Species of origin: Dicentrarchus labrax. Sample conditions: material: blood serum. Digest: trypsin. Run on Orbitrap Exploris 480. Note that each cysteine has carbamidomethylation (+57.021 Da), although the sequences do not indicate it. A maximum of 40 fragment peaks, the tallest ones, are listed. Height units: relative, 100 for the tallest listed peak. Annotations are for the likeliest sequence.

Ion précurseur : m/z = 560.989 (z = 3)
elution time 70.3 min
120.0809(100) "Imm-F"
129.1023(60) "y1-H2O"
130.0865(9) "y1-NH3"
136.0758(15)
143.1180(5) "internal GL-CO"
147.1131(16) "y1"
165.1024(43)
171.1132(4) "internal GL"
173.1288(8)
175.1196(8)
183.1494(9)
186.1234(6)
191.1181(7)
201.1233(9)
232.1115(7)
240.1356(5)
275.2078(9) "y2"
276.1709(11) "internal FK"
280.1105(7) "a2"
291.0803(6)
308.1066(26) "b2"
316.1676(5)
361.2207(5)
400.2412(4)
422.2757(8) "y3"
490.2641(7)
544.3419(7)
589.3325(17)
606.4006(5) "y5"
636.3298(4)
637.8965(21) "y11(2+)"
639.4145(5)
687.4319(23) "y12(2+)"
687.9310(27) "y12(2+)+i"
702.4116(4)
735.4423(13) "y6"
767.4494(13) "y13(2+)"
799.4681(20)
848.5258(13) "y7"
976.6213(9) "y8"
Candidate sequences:
- FCVGLQKIEAIFKK | 99%
Modifications: only the fixed ones
Formula: C79H129N19O19S
Calculated mass: 1679.9433 Da
Backbone bonds with an ion: 10 of 13
Source protein: creatine kinase (ckma, A0A8C4GJ74)
Location: 253-266
Measured neutral mass: 1679.945 Da
Order taken from the database: G4-Q6, A10-I11